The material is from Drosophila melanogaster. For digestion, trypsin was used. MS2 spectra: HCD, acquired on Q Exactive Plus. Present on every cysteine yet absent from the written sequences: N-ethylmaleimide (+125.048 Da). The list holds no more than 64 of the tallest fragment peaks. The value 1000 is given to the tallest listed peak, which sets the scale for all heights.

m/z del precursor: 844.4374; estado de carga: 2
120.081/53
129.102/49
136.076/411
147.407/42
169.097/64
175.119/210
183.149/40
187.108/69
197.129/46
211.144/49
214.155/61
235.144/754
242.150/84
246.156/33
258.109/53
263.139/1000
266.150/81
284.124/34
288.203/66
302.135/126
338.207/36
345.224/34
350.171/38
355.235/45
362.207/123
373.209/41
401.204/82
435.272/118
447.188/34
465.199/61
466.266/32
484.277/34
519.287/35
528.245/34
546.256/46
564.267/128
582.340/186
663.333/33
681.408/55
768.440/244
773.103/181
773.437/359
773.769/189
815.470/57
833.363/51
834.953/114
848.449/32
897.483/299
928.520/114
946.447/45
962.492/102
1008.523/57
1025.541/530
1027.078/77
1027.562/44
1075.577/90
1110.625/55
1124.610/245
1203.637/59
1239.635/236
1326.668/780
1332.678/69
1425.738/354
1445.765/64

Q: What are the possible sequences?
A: VYVSDVQESVFFIR (0.99)

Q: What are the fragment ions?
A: b2 263.139; y11 1326.668; a2 235.144; y8 1025.541; imm(Y) 136.076; y12 1425.738; y7 897.483; y9 1124.610; y6 768.440; y10 1239.635; y1 175.119; y4 582.340; b5 564.267; int VSD 302.135; b3 362.207; y3 435.272; int VSDV 401.204; int VS 187.108; y2 288.203; int VS-H2O 169.097; int YVSD 465.199; y8-NH3 1008.523; y5 681.408; imm(F) 120.081; int QE 258.109; b5-H2O 546.256; int YVS 350.171; int VSD-H2O 284.124; b6 663.333

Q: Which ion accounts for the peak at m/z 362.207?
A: The ion b3 accounts for m/z 362.207: the first 3 residues (VYV), charge 1+.

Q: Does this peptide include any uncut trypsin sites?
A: Count: 0.